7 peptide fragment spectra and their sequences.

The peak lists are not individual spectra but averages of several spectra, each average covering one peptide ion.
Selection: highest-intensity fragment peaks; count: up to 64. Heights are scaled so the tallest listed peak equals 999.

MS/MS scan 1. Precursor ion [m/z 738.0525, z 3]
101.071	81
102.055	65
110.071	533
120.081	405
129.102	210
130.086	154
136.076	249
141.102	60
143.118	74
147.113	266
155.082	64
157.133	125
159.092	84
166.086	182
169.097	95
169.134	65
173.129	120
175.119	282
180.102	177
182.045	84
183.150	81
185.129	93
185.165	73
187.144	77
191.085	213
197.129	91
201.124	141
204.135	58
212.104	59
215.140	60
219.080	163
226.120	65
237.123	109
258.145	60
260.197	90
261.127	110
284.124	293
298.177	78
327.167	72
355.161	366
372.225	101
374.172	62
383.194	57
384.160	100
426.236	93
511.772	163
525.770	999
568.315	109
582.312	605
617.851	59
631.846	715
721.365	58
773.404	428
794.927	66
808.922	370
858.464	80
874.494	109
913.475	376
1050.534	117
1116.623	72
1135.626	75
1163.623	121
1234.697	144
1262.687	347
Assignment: RAEIVAGSEHIVPADAVIM(ox)AF
Conf.: 0.99
Explained peaks:
102.055 → Imm-E
110.071 → Imm-H
120.081 → Imm-F
141.102 → internal-PA-CO
166.086 → y_1
169.097 → internal-PA
169.134 → internal-VP-CO
191.085 → internal-M(ox)A-CO
197.129 → internal-VP
219.080 → internal-M(ox)A
237.123 → y_2
261.127 → internal-IM(ox)
284.124 → internal-PAD
355.161 → internal-PADA
383.194 → internal-VPAD
384.160 → y_3
525.770 → b_10^2+
582.312 → b_11^2+
631.846 → b_12^2+
773.404 → b_15^2+
808.922 → b_16^2+
858.464 → b_17^2+
913.475 → b_9
1050.534 → b_10
1135.626 → a_11
1163.623 → b_11
1234.697 → a_12
1262.687 → b_12

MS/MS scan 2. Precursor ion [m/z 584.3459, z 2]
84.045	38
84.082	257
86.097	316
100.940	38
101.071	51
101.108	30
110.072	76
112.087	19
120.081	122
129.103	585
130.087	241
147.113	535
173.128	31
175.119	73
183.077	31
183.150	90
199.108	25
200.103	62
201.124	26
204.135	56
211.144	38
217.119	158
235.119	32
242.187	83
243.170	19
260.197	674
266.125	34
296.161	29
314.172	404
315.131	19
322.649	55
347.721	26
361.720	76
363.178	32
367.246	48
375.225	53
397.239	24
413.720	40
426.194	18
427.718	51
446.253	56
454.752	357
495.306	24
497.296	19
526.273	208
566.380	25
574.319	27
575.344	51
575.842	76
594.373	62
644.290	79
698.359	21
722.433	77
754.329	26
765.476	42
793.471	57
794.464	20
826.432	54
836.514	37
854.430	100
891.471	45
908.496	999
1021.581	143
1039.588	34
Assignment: PLRQVQADLK
Conf.: 0.99
Explained peaks:
84.045 → Imm-Q-NH3
84.082 → Imm-K-NH3
86.097 → Imm-L/I
101.071 → Imm-Q
101.108 → Imm-K
112.087 → Imm-R-NH3
129.103 → y_1-H2O
130.087 → y_1-NH3
147.113 → y_1
183.150 → a_2
200.103 → internal-QA
211.144 → b_2
242.187 → y_2-H2O
243.170 → y_2-NH3
260.197 → y_2
315.131 → internal-QAD
361.720 → b_6^2+
367.246 → b_3
375.225 → y_3
397.239 → b_7^2+
454.752 → b_8^2+
495.306 → b_4
566.380 → a_5
574.319 → y_5
575.344 → precursor-H2O^2+
594.373 → b_5
722.433 → b_6
765.476 → a_7
793.471 → b_7
794.464 → b_7 iso1
891.471 → b_8-NH3
908.496 → b_8
1021.581 → b_9

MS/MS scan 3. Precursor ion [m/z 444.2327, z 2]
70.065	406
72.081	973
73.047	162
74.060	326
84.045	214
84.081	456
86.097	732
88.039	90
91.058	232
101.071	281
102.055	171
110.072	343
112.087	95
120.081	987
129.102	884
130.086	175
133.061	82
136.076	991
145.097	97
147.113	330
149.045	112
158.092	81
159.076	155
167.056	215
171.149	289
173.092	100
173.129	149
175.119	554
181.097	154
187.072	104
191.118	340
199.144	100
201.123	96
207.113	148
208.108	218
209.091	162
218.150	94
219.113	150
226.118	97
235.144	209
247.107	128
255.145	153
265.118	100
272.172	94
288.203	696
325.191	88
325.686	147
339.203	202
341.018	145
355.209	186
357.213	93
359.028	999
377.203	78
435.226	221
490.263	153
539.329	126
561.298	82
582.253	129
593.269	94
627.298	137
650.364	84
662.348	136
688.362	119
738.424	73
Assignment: QPTASDLR
Conf.: 0.99
Explained peaks:
70.065 → Imm-P
74.060 → Imm-T
84.045 → Imm-Q-NH3
86.097 → Imm-L/I
88.039 → Imm-D
101.071 → a_1
112.087 → Imm-R-NH3
158.092 → y_1-NH3
175.119 → y_1
208.108 → b_2-H2O
209.091 → b_2-NH3
226.118 → b_2
288.203 → y_2
435.226 → precursor-H2O^2+
490.263 → y_4
561.298 → y_5
582.253 → b_6-H2O
662.348 → y_6

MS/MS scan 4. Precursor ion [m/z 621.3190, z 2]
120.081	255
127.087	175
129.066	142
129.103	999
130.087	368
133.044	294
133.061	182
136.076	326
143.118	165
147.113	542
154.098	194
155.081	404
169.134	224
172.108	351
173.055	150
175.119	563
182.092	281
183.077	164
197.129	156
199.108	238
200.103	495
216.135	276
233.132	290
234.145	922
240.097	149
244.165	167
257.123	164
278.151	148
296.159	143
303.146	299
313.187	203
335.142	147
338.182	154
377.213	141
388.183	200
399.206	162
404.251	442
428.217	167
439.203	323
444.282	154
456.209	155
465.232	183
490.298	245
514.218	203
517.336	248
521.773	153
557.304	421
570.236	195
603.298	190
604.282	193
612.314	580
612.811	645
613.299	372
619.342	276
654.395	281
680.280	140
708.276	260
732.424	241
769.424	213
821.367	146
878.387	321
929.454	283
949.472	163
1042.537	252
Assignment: QALC(cam)DHLGISK
Conf.: 0.99
Explained peaks:
129.103 → y_1-H2O
130.087 → y_1-NH3
133.044 → Imm-C(cam)
147.113 → y_1
172.108 → a_2
182.092 → b_2-H2O
183.077 → b_2-NH3
200.103 → b_2
216.135 → y_2-H2O
234.145 → y_2
296.159 → b_3-NH3
313.187 → b_3
404.251 → y_4
439.203 → b_8-H2O^2+
465.232 → y_8^2+
517.336 → y_5
521.773 → y_9^2+
570.236 → b_5-H2O
612.314 → precursor-H2O^2+
612.811 → precursor-NH3^2+
654.395 → y_6
708.276 → b_6-NH3
769.424 → y_7
821.367 → b_7-NH3
878.387 → b_8-NH3
929.454 → y_8
1042.537 → y_9

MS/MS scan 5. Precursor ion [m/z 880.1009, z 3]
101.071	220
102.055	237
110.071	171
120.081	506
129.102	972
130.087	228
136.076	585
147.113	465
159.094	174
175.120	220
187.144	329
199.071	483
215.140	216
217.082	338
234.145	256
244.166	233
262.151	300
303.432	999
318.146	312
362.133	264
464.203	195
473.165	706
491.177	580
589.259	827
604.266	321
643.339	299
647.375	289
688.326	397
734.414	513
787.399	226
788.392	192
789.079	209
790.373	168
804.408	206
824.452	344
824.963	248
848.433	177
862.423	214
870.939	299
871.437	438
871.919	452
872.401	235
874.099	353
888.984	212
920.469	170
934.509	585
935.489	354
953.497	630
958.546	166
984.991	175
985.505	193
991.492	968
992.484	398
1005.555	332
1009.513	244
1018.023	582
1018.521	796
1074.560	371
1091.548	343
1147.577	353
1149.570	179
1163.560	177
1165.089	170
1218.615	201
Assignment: Q(pyro)YSELEEEWKAEKASLSGTQTIK
Conf.: 0.99
Explained peaks:
101.071 → Imm-Q
102.055 → Imm-E
129.102 → y_1-H2O
130.087 → y_1-NH3
136.076 → Imm-Y
147.113 → y_1
159.094 → Imm-W
362.133 → b_3
473.165 → b_4-H2O
491.177 → b_4
604.266 → b_5
647.375 → y_6
734.414 → y_7
824.452 → y_15^2+
824.963 → y_15^2+ iso1
874.099 → precursor-H2O^3+
888.984 → y_16^2+
934.509 → y_9
953.497 → y_17^2+
1005.555 → y_10
1009.513 → y_18-NH3^2+
1018.023 → y_18^2+
1018.521 → y_18^2+ iso1
1074.560 → y_19^2+

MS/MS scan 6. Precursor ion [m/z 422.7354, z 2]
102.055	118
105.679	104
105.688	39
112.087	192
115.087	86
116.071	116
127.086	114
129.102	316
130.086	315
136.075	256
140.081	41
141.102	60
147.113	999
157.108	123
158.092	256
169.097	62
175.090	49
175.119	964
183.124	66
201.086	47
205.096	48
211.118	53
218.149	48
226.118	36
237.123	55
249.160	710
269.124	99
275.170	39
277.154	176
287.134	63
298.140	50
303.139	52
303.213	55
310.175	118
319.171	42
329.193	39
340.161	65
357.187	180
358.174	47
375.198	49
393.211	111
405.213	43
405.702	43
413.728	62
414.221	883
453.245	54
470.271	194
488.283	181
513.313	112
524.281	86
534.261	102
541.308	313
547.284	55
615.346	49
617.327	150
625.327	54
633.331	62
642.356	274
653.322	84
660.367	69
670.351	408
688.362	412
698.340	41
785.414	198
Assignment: RAELAER
Conf.: 0.99
Explained peaks:
102.055 → Imm-E
112.087 → Imm-R-NH3
157.108 → y_1-H2O
158.092 → y_1-NH3
175.119 → y_1
201.086 → internal-AE
211.118 → b_2-NH3
287.134 → y_2-NH3
329.193 → a_3
340.161 → b_3-NH3
357.187 → b_3
358.174 → y_3-NH3
375.198 → y_3
413.728 → precursor-H2O^2+
414.221 → precursor-NH3^2+
453.245 → b_4-NH3
470.271 → b_4
488.283 → y_4
513.313 → a_5
524.281 → b_5-NH3
541.308 → b_5
617.327 → y_5
642.356 → a_6
653.322 → b_6-NH3
670.351 → b_6
688.362 → y_6

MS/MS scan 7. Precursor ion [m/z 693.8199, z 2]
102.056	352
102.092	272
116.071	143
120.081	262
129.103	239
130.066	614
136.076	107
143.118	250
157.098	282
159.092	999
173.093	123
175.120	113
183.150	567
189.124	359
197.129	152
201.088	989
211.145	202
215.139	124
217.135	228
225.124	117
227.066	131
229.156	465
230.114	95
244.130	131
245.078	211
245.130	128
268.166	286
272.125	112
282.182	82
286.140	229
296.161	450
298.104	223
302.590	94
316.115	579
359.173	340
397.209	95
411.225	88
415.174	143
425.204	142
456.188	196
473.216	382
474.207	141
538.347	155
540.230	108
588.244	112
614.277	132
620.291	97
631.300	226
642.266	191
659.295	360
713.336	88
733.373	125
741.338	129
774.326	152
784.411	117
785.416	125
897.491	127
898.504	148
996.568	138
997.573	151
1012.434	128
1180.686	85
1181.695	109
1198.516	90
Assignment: Q(pyro)LAEDPFNNWVA
Conf.: 0.99
Explained peaks:
102.056 → Imm-E
120.081 → Imm-F
159.092 → Imm-W
189.124 → y_2
197.129 → a_2
225.124 → b_2
268.166 → a_3
296.161 → b_3
298.104 → internal-AED-H2O
316.115 → internal-AED
359.173 → internal-PFN
397.209 → a_4
415.174 → internal-NNW
425.204 → b_4
473.216 → internal-PFNN
540.230 → b_5
659.295 → internal-PFNNW
1012.434 → b_9
1198.516 → b_10

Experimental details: The origin of the sample is Escherichia coli. Note that fragmentation was by HCD.